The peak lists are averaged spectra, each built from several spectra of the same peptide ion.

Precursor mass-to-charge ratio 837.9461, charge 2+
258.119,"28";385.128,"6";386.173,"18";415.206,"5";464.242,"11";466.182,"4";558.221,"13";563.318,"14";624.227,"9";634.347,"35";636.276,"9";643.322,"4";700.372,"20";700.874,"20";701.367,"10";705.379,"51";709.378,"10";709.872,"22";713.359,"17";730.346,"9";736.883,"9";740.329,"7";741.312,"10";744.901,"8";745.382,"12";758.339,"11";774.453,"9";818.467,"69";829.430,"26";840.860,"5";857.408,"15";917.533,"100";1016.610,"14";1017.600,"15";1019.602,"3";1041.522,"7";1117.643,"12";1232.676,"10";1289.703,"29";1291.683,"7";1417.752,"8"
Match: WAQGDTVVLAAVYGPK
Probability correct: 99%
PTMs: none | Cleavages seen: 12 of 15
Interpreted peaks: b2 (258.119); b3 (386.173); int DTVV (415.206); y4 (464.242); b5 (558.221); y5 (563.318); y6 (634.347); y14-H2O++ (700.372); y14-NH3++ (700.874); y14-NH3++ 13C (701.367); y7 (705.379); y14++ (709.378); a7 (730.346); b7-H2O (740.329); b7-NH3 (741.312); y15++ (744.901); b7 (758.339); y8 (818.467); prec-NH3++ (829.430); b8 (857.408); y9 (917.533); y10 (1016.610); y10 13C (1017.600); b10 (1041.522); y11 (1117.643); y12 (1232.676); y13 (1289.703); y14 (1417.752)

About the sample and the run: The sample is from Zea mays. MS2 fragmentation method: CID.